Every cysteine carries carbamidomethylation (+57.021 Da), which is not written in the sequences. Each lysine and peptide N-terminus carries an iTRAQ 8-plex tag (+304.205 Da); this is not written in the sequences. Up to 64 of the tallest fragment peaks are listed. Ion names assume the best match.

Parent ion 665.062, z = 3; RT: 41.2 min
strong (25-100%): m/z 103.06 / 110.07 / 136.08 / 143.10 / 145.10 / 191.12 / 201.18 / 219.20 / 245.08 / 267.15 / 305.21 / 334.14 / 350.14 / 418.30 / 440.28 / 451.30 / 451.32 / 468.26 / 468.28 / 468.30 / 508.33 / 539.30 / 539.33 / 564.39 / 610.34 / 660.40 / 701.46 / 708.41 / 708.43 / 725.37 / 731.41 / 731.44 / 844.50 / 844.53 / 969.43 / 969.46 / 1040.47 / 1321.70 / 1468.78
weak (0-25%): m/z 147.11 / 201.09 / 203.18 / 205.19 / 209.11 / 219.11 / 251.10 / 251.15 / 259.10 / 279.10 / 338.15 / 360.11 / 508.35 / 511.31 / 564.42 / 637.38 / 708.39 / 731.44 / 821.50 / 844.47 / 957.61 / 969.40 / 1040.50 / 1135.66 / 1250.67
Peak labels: 418.30: b1, 451.32: y1, 637.38: y3, 660.40: b3, 708.41: y4, 731.44: b4, 821.50: y5, 957.61: b6
Matches:
1. IQNAILNTIAEGK (confidence 0.99)
Formula: C74[13C]14H153N23[15N]2O26 | Theoretical neutral mass: 1992.1829 Da | Bonds covered: 8 of 12

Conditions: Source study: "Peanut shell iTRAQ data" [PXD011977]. Sample origin: Arachis hypogaea. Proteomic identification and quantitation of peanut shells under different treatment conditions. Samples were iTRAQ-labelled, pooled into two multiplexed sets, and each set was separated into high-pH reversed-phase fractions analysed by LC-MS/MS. The sample: run type: fraction series; material: shell; extract: high-pH reversed-phase peptide fraction; itraq channels: mixed treatment conditions. The protease here was trypsin. The data come from TripleTOF 5600.